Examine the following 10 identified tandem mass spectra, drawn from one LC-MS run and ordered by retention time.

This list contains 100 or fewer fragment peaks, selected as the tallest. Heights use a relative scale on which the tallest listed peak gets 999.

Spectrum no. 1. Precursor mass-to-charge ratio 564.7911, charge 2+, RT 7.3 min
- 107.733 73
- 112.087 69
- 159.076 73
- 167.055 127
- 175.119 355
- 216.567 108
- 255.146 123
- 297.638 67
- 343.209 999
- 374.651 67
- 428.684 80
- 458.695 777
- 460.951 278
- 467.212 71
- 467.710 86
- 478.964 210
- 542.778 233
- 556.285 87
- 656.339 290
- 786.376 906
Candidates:
1) TGASRPTDAPR (90%)
Fragment matches: 112.087: imm(R-NH3) | 159.076: b2 | 175.119: y1 | 255.146: y2-NH3 | 343.209: y3 | 556.285: parent-NH3 2+ | 656.339: y6 | 786.376: b8

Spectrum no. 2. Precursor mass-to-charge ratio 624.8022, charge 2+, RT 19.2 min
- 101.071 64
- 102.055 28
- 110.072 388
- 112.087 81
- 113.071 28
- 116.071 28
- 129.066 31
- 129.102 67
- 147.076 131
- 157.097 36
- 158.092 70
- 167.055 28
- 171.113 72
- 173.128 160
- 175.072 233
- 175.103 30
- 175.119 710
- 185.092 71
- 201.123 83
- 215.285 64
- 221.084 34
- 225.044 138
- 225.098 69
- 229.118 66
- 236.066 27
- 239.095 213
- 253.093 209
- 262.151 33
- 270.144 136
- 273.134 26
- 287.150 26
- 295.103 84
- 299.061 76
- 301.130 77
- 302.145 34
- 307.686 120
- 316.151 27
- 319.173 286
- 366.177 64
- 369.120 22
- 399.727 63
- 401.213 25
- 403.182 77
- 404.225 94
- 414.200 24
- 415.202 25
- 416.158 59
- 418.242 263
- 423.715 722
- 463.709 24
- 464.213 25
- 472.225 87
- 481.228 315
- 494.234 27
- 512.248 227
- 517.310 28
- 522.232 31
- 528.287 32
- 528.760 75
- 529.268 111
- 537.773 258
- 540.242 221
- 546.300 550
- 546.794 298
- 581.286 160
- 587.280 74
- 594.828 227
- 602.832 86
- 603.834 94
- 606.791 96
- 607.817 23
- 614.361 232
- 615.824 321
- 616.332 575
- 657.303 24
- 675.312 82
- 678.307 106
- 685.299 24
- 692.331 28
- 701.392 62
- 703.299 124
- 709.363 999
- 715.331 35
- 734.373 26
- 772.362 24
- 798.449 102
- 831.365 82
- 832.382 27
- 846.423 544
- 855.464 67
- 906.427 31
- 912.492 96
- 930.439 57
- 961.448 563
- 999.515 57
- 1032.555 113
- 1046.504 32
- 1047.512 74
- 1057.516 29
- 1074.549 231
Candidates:
1) SSIDHYQVGSR (99%)
Fragment matches: 101.071: imm(Q) | 110.072: imm(H) | 112.087: imm(R-NH3) | 129.102: int. VG-CO | 147.076: a2 | 157.097: int. VG | 158.092: y1-NH3 | 173.128: int. SI-CO | 175.072: b2 | 175.119: y1 | 201.123: int. SI | 225.098: int. DH-CO | 229.118: int. ID | 253.093: int. DH | 262.151: y2 | 270.144: b3-H2O | 273.134: int. HY-CO | 301.130: int. HY | 302.145: y3-NH3 | 316.151: int. SID | 319.173: y3 | 366.177: int. IDH | 401.213: y4-NH3 | 403.182: b4 | 415.202: y7-NH3 2+ | 416.158: int. DHY | 418.242: y4 | 423.715: y7 2+ | 472.225: y8-H2O 2+ | 481.228: y8 2+ | 494.234: b9 2+ | 512.248: a5 | 522.232: b5-H2O | 528.287: y5-H2O | 528.760: y9-H2O 2+ | 537.773: y9 2+ | 540.242: b5 | 546.300: y5 | 581.286: y10 2+ | 675.312: a6 | 685.299: b6-H2O | 692.331: y6-NH3 | 703.299: b6 | 709.363: y6 | 831.365: b7 | 846.423: y7 | 930.439: b8 | 961.448: y8 | 1057.516: y9-NH3

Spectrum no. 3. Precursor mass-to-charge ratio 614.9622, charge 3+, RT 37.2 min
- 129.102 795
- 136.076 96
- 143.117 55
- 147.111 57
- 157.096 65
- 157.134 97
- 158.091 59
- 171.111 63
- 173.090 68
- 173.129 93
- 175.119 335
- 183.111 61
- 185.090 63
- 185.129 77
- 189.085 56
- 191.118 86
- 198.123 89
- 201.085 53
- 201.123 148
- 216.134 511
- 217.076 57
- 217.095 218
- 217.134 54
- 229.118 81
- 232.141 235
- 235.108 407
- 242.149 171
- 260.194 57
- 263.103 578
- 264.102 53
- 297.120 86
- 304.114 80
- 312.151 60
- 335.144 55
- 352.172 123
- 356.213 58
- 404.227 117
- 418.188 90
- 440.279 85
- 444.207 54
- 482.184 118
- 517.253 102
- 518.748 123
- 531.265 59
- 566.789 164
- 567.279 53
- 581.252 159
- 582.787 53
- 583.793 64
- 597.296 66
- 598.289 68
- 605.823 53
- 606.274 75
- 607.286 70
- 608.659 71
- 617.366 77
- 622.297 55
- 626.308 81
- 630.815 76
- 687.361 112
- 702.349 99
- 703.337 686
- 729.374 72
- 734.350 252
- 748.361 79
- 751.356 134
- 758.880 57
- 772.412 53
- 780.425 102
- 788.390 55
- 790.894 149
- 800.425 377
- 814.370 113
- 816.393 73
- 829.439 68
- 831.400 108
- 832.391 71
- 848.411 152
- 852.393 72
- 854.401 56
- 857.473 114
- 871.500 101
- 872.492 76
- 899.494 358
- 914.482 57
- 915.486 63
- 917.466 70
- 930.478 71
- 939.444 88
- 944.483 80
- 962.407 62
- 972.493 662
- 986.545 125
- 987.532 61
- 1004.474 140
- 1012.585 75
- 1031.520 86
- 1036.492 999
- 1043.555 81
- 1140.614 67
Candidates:
1) FDLSESKPSTGLVM[+15.9949]C[+57.0215]R (99%)
Fragment matches: 158.091: y1-NH3 | 175.119: y1 | 235.108: a2 | 263.103: b2 | 304.114: int. SES | 335.144: y2 | 418.188: y7-NH3 2+ | 444.207: b8-NH3 2+ | 482.184: y3 | 517.253: y4-CH4SO | 518.748: y9 2+ | 581.252: y4 | 582.787: y10 2+ | 626.308: y11 2+ | 687.361: y6-CH4SO | 702.349: y13-CH4SO 2+ | 734.350: y13 2+ | 751.356: y6 | 790.894: y14 2+ | 848.411: y15 2+ | 852.393: y7 | 939.444: y8 | 972.493: y9-CH4SO | 1036.492: y9

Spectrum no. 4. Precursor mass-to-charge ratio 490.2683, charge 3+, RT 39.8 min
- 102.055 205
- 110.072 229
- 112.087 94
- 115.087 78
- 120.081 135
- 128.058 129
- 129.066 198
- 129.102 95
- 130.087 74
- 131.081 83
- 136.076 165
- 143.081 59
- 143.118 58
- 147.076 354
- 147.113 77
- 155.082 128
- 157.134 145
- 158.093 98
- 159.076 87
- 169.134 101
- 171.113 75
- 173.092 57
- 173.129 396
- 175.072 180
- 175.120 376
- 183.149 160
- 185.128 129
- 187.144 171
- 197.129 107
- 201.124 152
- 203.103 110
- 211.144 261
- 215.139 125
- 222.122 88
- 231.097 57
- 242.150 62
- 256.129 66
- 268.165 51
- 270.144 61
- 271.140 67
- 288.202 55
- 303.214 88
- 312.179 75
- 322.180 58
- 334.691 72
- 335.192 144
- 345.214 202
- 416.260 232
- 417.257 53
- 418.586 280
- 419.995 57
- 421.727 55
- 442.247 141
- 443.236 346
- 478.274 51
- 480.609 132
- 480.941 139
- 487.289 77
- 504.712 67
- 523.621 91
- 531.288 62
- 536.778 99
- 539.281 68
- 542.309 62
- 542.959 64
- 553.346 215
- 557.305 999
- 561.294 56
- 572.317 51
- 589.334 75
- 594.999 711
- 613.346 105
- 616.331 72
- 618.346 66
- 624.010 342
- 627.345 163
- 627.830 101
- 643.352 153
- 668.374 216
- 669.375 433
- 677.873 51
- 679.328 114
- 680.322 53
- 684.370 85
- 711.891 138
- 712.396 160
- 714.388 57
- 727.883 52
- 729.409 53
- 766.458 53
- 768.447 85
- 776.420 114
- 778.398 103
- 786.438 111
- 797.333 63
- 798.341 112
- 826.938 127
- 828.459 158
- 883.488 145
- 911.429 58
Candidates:
1) TTAAQIPGLEAAPTK (90%)
Fragment matches: 102.055: imm(E) | 129.102: y1-H2O | 130.087: y1-NH3 | 147.113: y1 | 203.103: b2 | 256.129: b3-H2O | 345.214: y3 | 442.247: y9 2+ | 487.289: y5 | 589.334: y12-H2O 2+ | 616.331: y6 | 712.396: y7-NH3 | 729.409: y7 | 786.438: y8 | 883.488: y9

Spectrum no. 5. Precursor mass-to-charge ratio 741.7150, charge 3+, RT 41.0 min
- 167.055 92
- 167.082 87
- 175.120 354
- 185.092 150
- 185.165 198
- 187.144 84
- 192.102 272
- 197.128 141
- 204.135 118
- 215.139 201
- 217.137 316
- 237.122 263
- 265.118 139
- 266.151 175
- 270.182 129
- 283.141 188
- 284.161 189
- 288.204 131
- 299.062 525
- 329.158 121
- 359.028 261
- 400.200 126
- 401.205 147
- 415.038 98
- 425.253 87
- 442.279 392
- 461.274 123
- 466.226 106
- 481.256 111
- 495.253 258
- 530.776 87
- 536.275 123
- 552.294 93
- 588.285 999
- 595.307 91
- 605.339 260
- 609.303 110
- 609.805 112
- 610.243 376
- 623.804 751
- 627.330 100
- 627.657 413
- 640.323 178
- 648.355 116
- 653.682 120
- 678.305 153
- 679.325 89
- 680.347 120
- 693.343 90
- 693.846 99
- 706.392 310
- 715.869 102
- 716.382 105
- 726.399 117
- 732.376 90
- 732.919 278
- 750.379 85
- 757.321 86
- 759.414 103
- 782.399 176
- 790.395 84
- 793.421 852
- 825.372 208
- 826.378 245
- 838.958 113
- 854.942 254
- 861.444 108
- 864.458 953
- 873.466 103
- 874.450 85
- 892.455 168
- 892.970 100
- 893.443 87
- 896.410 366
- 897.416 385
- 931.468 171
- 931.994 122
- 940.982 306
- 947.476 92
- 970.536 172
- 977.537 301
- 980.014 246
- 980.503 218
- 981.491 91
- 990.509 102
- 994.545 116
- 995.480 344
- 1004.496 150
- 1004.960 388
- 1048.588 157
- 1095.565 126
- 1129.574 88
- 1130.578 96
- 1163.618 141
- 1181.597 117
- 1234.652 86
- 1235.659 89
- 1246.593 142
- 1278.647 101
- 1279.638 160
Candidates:
1) MLGHLTHAQADALASTYPLGR (99%)
Fragment matches: 175.120: y1 | 217.137: a2 | 425.253: y4-NH3 | 442.279: y4 | 495.253: b9 2+ | 530.776: b10 2+ | 552.294: b5 | 588.285: b11 2+ | 605.339: y5 | 609.303: y12-NH3 2+ | 609.805: y12-NH3 2+ isotope | 623.804: b12 2+ | 680.347: b13 2+ | 706.392: y6 | 715.869: b14 2+ | 750.379: b15-H2O 2+ | 790.395: b7 | 793.421: y7 | 861.444: b8 | 864.458: y8 | 892.970: y17 2+ | 977.537: y9 | 981.491: y19-NH3 2+ | 1048.588: y10 | 1163.618: y11 | 1234.652: y12 | 1235.659: y12 isotope | 1246.593: b12

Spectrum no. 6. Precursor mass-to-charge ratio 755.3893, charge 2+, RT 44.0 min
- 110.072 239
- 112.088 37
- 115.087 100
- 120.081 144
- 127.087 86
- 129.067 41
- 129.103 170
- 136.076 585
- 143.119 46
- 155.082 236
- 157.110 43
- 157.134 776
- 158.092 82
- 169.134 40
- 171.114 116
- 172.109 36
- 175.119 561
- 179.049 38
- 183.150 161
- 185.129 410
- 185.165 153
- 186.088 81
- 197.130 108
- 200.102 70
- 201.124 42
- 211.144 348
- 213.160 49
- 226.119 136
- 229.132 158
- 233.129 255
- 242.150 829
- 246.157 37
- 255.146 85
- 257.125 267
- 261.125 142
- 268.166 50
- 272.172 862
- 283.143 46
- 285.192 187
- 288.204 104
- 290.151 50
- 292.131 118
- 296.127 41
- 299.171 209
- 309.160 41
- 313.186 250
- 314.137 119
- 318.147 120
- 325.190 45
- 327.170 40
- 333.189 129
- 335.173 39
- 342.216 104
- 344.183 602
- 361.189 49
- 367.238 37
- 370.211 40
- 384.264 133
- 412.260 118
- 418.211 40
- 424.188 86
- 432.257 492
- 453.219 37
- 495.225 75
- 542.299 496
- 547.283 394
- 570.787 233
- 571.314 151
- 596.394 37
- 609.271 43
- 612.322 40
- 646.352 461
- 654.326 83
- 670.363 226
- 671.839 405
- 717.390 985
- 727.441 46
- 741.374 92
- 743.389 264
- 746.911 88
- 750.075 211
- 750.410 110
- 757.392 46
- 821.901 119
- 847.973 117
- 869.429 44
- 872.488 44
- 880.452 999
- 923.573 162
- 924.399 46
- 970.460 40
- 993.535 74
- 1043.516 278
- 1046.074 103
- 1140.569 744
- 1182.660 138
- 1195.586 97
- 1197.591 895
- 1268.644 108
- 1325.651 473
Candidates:
1) AIGAGPYYAVDVSAR (99%)
Fragment matches: 112.088: imm(R-NH3) | 127.087: int. GP-CO | 129.067: int. GA | 136.076: imm(Y) | 143.119: int. IG-CO | 155.082: int. GP | 157.110: y1-H2O | 157.134: a2 | 158.092: y1-NH3 | 171.114: int. IG | 175.119: y1 | 185.129: b2 | 186.088: int. GAG | 226.119: int. AGP | 229.132: y2-NH3 | 233.129: int. PY-CO | 242.150: b3 | 246.157: y2 | 261.125: int. PY | 285.192: a4 | 299.171: int. IGAG | 313.186: b4 | 318.147: int. GPY | 333.189: y3 | 342.216: a5 | 370.211: b5 | 424.188: int. PYY | 432.257: y4 | 495.225: int. PYYA | 547.283: y5 | 570.787: y10 2+ | 646.352: y6 | 654.326: y13-H2O 2+ | 717.390: y7 | 880.452: y8 | 1043.516: y9 | 1140.569: y10 | 1197.591: y11 | 1325.651: y13

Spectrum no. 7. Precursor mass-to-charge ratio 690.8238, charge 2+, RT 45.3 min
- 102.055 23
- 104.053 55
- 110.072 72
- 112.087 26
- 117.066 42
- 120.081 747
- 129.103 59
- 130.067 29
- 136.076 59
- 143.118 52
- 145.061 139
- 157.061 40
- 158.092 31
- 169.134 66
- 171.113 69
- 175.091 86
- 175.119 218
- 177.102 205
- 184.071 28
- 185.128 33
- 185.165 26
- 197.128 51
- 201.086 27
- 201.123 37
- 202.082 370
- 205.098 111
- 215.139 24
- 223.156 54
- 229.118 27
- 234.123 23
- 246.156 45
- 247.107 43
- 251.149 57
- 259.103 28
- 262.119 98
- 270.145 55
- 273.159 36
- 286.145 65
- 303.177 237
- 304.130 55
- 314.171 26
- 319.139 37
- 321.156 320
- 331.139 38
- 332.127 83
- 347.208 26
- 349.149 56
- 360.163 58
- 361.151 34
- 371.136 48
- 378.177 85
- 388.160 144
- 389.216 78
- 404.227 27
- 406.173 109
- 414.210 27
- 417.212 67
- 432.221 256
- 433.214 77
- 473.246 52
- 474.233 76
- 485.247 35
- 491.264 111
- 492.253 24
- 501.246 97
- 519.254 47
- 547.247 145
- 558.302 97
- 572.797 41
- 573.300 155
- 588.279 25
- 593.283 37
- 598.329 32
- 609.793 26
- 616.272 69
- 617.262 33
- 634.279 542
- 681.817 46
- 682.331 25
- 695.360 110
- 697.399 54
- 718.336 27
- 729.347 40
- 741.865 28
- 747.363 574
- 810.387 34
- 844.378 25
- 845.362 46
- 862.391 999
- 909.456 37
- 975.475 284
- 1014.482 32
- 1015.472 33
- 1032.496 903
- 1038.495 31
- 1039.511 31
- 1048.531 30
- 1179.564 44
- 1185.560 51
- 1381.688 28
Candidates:
1) SGGFGLDLSDEQR (99%)
Fragment matches: 102.055: imm(E) | 112.087: imm(R-NH3) | 117.066: a2 | 120.081: imm(F) | 143.118: int. GL-CO | 145.061: b2 | 158.092: y1-NH3 | 171.113: int. GL | 175.119: y1 | 177.102: int. GF-CO | 184.071: b3-H2O | 201.123: int. LS | 202.082: b3 | 205.098: int. GF | 229.118: int. LD | 262.119: int. GGF | 303.177: y2 | 319.139: int. GGFG | 321.156: a4 | 331.139: b4-H2O | 349.149: b4 | 378.177: a5 | 388.160: b5-H2O | 406.173: b5 | 414.210: y3-H2O | 432.221: y3 | 491.264: a6 | 501.246: b6-H2O | 519.254: b6 | 547.247: y4 | 609.793: y11-H2O 2+ | 616.272: b7-H2O | 634.279: b7 | 681.817: parent-H2O 2+ | 747.363: b8 | 844.378: y7-H2O | 845.362: y7-NH3 | 862.391: y7 | 975.475: y8 | 1014.482: y9-H2O | 1015.472: y9-NH3 | 1032.496: y9 | 1179.564: y10
Likely interfering peptide: MAELAATPVFEVDHPASQR (3+, m/z 690.34): 332.127: b3 | 558.302: y5 | 695.360: y6 | 810.387: y7 | 909.456: y8 | 1038.495: y9 | 1185.560: y10 | 1381.688: y12

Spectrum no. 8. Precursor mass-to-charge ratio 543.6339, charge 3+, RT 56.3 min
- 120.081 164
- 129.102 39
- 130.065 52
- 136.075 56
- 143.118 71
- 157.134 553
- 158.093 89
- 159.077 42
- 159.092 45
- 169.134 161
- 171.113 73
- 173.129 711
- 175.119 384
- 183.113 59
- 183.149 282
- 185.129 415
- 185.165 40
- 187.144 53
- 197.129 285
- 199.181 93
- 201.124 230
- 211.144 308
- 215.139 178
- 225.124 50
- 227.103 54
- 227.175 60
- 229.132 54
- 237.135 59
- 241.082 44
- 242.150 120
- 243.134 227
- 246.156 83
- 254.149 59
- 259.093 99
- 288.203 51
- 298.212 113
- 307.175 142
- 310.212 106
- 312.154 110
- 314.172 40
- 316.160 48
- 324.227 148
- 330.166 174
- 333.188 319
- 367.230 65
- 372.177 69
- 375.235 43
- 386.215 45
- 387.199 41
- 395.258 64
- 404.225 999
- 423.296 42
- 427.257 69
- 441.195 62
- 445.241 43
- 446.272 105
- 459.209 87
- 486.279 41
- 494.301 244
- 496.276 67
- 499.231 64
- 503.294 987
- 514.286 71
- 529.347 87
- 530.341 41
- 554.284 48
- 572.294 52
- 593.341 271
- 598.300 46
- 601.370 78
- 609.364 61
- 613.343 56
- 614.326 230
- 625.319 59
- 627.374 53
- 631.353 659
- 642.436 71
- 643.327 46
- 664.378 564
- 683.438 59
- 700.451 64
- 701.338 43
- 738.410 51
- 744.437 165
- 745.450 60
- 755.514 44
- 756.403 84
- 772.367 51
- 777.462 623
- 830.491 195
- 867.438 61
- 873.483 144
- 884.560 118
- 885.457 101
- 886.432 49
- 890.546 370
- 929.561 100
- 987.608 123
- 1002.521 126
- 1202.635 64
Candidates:
1) ALLESLEELQVASAR (99%)
Fragment matches: 143.118: int. VA-CO | 157.134: a2 | 158.093: y1-NH3 | 159.077: int. AS | 171.113: int. VA | 175.119: y1 | 185.129: b2 | 199.181: int. LL-CO | 215.139: int. LE-CO | 225.124: int. LE-H2O | 227.175: int. LL | 229.132: y2-NH3 | 241.082: int. EE-H2O | 242.150: int. LQ | 243.134: int. LE | 246.156: y2 | 259.093: int. EE | 298.212: b3 | 307.175: y6-H2O 2+ | 316.160: y3-NH3 | 333.188: y3 | 372.177: int. LEE | 386.215: y4-H2O | 387.199: y4-NH3 | 404.225: y4 | 427.257: b4 | 459.209: int. ESLE | 496.276: b5-H2O | 503.294: y5 | 514.286: b5 | 609.364: b6-H2O | 613.343: y6-H2O | 614.326: y6-NH3 | 627.374: b6 | 631.353: y6 | 738.410: b7-H2O | 744.437: y7 | 867.438: b8-H2O | 873.483: y8 | 885.457: b8 | 1002.521: y9 | 1202.635: y11
Likely interfering peptide: TVELLVALAR (2+, m/z 542.84): 201.124: b2 | 330.166: b3 | 529.347: y5 | 755.514: y7 | 884.560: y8

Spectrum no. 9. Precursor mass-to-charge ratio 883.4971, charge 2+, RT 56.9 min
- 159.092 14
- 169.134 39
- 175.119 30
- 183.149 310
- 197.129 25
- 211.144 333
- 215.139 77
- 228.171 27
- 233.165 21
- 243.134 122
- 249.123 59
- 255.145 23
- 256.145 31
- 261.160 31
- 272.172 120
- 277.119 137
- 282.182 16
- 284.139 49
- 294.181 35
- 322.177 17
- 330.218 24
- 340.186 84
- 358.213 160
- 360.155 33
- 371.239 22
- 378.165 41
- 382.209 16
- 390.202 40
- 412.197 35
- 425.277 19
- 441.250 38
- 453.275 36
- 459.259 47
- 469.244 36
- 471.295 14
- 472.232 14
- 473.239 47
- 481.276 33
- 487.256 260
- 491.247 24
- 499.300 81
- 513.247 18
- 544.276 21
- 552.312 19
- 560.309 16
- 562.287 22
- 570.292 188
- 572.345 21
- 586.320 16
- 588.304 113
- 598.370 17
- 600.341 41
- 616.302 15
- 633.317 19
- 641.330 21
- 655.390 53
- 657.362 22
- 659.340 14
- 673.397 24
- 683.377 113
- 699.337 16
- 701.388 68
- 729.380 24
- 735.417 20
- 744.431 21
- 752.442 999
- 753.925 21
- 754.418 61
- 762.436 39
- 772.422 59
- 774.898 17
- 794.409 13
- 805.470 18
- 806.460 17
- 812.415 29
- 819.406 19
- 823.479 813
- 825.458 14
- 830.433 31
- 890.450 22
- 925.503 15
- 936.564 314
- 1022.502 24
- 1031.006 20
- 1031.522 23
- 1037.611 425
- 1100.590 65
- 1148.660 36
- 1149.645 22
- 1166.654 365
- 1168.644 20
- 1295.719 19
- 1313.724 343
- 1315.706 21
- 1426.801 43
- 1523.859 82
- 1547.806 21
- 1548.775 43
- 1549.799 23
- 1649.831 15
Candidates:
1) LEPLFETIAPGVGAVPR (99%)
Fragment matches: 169.134: int. VP-CO | 175.119: y1 | 183.149: int. PL-CO | 197.129: int. VP | 211.144: int. PL | 215.139: a2 | 233.165: int. LF-CO | 243.134: b2 | 249.123: int. FE-CO | 255.145: y2-NH3 | 261.160: int. LF | 272.172: y2 | 277.119: int. FE | 282.182: int. IAP | 322.177: b3-H2O | 340.186: b3 | 358.213: int. PLF | 360.155: int. FET-H2O | 371.239: y3 | 378.165: int. FET | 382.209: int. PGVGA | 390.202: int. LFE | 425.277: a4 | 453.275: b4 | 481.276: int. PGVGAV | 487.256: int. EPLF | 491.247: int. LFET | 499.300: y5 | 572.345: a5 | 588.304: int. PLFET | 598.370: y6 | 600.341: b5 | 655.390: y7 | 657.362: y13 2+ | 701.388: a6 | 729.380: b6 | 735.417: y8-NH3 | 752.442: y8 | 753.925: y15-NH3 2+ | 762.436: y15 2+ | 806.460: y9-NH3 | 812.415: b7-H2O | 823.479: y9 | 830.433: b7 | 925.503: b8-H2O | 936.564: y10 | 1037.611: y11 | 1166.654: y12 | 1295.719: y13-H2O | 1313.724: y13 | 1426.801: y14 | 1523.859: y15

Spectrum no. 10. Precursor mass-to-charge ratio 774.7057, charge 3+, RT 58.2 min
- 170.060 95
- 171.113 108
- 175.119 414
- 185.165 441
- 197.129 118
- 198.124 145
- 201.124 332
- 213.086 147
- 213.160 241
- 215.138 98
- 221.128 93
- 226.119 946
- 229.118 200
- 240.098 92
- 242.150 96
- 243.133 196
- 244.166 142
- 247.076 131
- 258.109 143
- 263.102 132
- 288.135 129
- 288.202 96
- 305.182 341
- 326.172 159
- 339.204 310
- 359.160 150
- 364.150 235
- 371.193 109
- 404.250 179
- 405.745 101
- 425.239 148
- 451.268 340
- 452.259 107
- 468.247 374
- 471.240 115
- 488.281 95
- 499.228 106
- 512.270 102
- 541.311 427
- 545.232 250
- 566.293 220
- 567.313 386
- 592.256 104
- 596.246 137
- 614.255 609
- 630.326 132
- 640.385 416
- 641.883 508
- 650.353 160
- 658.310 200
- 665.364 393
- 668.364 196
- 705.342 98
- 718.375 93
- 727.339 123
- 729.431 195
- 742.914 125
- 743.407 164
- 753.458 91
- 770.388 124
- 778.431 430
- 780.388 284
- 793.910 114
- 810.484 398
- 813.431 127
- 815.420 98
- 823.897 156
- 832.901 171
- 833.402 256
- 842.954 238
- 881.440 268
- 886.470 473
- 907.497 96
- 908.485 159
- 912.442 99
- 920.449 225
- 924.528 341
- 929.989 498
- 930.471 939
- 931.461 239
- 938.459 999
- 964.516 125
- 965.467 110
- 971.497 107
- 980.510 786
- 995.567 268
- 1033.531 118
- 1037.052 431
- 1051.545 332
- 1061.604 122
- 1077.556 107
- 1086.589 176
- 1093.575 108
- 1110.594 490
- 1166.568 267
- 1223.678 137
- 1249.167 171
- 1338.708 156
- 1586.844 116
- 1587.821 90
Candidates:
1) WTEQIPGTGWDLGTDVDYLR (99%)
Fragment matches: 175.119: y1 | 288.135: b2 | 288.202: y2 | 339.204: int. QIP | 359.160: int. TEQ | 371.193: int. EQI | 451.268: y3 | 468.247: int. EQIP | 499.228: int. PGTGW | 545.232: b4 | 566.293: y4 | 614.255: int. PGTGWD | 665.364: y5 | 705.342: y12 2+ | 780.388: y6 | 823.897: y15-H2O 2+ | 832.901: y15 2+ | 833.402: y15 2+ isotope | 881.440: y7 | 920.449: y8-H2O | 938.459: y8 | 1033.531: y9-H2O | 1051.545: y9 | 1166.568: y10
Likely interfering peptide: GLPQIEVTFDIDANGIVHVSAK (3+, m/z 775.08): 171.113: b2 | 305.182: y3 | 404.250: y4 | 541.311: y5 | 753.458: y7 | 810.484: y8 | 924.528: y9 | 995.567: y10 | 1110.594: y11 | 1223.678: y12 | 1338.708: y13

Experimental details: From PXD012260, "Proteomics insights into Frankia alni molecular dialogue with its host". organism=Frankia alni ACN14a. Recorded for this sample: strain: ACN14a. Proteins were proteolysed with trypsin. Source instrument: Q Exactive.